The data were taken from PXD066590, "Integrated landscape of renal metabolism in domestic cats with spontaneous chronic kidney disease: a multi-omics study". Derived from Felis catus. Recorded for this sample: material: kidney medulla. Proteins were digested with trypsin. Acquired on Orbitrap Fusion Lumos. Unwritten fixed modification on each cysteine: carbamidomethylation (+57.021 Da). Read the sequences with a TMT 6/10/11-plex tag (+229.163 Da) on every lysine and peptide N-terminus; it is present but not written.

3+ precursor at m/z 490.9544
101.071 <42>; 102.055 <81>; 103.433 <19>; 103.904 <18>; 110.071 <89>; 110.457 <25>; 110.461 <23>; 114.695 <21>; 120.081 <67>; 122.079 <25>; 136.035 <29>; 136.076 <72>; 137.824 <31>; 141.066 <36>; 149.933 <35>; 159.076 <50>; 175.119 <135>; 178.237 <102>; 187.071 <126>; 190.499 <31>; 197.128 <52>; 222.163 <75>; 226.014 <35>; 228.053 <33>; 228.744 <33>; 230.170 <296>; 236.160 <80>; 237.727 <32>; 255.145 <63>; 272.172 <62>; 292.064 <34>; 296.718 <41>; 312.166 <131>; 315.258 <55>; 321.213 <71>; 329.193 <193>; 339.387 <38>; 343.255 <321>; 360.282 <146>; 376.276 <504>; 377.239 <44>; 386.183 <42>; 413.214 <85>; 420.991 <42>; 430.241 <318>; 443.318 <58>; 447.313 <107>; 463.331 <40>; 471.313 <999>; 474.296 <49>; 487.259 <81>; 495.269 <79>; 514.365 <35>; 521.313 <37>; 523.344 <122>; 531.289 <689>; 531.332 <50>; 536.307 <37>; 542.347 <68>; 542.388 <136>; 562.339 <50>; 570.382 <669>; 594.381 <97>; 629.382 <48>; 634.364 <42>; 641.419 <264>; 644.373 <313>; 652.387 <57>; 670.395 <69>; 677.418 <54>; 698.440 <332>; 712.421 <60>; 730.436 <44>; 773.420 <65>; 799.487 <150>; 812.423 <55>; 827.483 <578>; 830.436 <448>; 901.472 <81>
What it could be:
1. LQVAGEITTGPR (very high, 99%)
Mods: only the fixed ones
Elemental formula: C61[13C]4H112N17[15N]O20
Mass error: +0.6 ppm
Intensity explained: 69%
Stretches of unproven order: none
Fragment annotation:
101.071 Imm-Q
102.055 Imm-E
141.066 internal TG-H2O
159.076 internal TG
175.119 y1
187.071 internal GE
230.170 tag ion
255.145 y2-NH3
272.172 y2
312.166 y3-NH3
315.258 a1
329.193 y3
343.255 b1
413.214 y4-NH3
430.241 y4
443.318 a2
471.313 b2
531.289 y5
542.388 a3
570.382 b3
641.419 b4
644.373 y6
698.440 b5
773.420 y7
799.487 a6
812.423 y8-H2O
827.483 b6
830.436 y8
901.472 y9